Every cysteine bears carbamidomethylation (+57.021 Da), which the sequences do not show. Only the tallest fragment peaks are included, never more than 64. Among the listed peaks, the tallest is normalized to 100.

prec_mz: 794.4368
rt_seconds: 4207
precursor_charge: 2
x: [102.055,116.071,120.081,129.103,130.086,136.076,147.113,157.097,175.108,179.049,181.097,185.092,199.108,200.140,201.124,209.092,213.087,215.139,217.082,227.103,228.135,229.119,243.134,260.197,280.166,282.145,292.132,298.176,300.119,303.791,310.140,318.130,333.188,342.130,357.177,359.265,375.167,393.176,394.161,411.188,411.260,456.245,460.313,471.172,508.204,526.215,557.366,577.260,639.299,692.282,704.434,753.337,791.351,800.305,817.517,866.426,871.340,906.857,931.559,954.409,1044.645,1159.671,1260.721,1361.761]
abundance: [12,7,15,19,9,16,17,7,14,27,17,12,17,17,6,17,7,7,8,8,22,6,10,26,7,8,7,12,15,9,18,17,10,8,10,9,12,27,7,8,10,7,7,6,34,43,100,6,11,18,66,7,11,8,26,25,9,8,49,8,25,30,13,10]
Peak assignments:
y_1: 147.11
y_2: 260.20
y_3: 359.27
y_4: 460.31
y_5: 557.37
y_6: 704.43
y_7: 817.52
y_8: 931.56
y_9: 1044.65
y_10: 1159.67
y_11: 1260.72
y_12: 1361.76
b_2: 227.10
y_1-H2O: 129.10
y_1-NH3: 130.09
b_2-H2O: 209.09
b_3-H2O: 310.14
b_4-H2O: 411.19
b_5-H2O: 526.22
b_6-H2O: 639.30
b_7-H2O: 753.34
b_8-H2O: 866.43
a_1: 102.06
a_2: 199.11
internal LN-CO: 200.14
internal TV: 201.12
internal TD: 217.08
internal LN: 228.14
internal DL: 229.12
internal PTV-H2O: 280.17
internal PTV: 298.18
internal TTD-H2O: 300.12
internal TTD: 318.13
internal PTVL: 411.26
internal DLNI: 456.25
immonium F: 120.08
Interpretation: EPTTDLNIFPTVLK (0.99)
Elemental formula: C73H118N16O23
Mass error: +2.2 ppm
Residues whose order the peaks leave open: E1-P2

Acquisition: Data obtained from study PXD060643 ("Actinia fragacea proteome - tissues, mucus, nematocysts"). The sample comes from Actinia fragacea. Sample conditions: extract: SDT buffer protein extract, trypsin digest. Enzymatic digestion was performed using trypsin. MS instrument: Q Exactive HF | fragmentation: HCD.